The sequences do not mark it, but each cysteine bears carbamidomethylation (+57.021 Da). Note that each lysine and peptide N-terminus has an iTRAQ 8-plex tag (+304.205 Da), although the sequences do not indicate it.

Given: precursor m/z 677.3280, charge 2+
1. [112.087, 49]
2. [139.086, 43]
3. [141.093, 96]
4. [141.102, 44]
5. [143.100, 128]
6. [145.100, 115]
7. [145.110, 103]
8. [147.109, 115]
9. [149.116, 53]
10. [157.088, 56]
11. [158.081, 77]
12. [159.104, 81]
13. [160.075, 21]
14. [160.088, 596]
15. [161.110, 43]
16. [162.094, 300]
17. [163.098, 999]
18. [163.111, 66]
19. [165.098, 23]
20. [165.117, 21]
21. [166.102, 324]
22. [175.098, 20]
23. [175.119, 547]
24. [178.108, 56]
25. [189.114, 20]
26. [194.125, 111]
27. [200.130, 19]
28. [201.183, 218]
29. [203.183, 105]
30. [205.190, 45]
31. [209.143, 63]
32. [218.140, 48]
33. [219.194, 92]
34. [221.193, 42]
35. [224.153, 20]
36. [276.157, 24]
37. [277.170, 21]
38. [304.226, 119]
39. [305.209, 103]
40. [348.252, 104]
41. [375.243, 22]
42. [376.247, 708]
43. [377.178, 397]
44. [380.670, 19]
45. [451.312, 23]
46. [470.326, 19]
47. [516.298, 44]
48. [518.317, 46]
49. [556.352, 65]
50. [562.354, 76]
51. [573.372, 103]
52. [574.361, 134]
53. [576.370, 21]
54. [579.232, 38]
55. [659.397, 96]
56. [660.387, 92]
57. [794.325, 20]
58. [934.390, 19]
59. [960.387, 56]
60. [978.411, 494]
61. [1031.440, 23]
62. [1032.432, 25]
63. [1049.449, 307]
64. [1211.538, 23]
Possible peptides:
1. APSNTSDSDR: very strong
Modified residues: only the fixed ones | Molecular formula: C46[13C]7H88N17[15N]O23 | Calculated monoisotopic mass: 1352.6475 Da | Share of listed intensity explained: 31% | Bonds covered: 5 of 9 | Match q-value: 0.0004 | Species: Microcystis aeruginosa | Residues whose order the peaks leave open: P2-S3, N4-T5, S6-D7, S8-D9
Fragment assignments: {"376.247": "b1", "175.119": "y1", "978.411": "y9", "377.178": "y3", "348.252": "a1", "305.209": "whole tag", "960.387": "y9-18", "112.087": "imm. R-17", "579.232": "y5", "794.325": "y7"}

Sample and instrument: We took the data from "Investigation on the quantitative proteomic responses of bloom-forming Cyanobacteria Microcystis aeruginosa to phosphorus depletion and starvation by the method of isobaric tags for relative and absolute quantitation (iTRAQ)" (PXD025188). Sample source (organism): Microcystis aeruginosa. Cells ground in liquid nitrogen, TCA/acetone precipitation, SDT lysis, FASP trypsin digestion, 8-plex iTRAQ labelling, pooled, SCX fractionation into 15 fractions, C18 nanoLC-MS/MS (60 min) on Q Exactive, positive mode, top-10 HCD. Sample details: strain: FACHB-905; material: cells; medium: BG-11 with varied phosphorus; time: 7 days; mixed conditions: phosphorus 5.4 mg/L (2 replicates), 0.054 mg/L (3 replicates), 0 mg/L (3 replicates); fraction: SCX fraction 5. Proteolysis was carried out with trypsin. Mass spectrometer: Q Exactive HF. Fragmentation method: HCD.